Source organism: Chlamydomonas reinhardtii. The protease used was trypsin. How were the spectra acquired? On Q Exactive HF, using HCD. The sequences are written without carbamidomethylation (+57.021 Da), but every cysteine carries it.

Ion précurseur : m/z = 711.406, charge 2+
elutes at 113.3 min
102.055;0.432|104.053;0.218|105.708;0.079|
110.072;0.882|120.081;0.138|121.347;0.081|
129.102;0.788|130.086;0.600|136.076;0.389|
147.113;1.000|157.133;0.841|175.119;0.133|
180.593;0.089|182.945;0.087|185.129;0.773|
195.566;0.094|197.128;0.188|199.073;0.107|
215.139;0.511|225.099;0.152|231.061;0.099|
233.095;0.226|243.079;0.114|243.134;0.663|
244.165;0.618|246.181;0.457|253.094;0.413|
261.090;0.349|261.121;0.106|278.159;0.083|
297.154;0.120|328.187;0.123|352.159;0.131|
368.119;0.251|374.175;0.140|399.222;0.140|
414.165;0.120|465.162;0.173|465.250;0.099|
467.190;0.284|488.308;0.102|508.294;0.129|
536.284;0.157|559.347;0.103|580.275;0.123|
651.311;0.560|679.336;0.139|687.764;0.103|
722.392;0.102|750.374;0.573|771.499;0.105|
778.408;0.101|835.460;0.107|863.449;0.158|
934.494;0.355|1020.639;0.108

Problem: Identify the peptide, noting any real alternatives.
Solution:
  ALVDHDVLALEVK (very high)

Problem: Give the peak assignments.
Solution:
mz,ion
147.113,y1
246.181,y2
488.308,y4
559.347,y5
771.499,y7
185.129,b2
399.222,b4
536.284,b5
651.311,b6
750.374,b7
863.449,b8
934.494,b9
129.102,y1-H2O
130.086,y1-NH3
157.133,a2
215.139,internal LE-CO
225.099,internal DH-CO
243.134,internal LE
253.094,internal DH
328.187,internal LVD
352.159,internal VDH
368.119,internal DHD
467.190,internal VDHD
102.055,Imm-E
110.072,Imm-H

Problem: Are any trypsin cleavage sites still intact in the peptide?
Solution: It has none.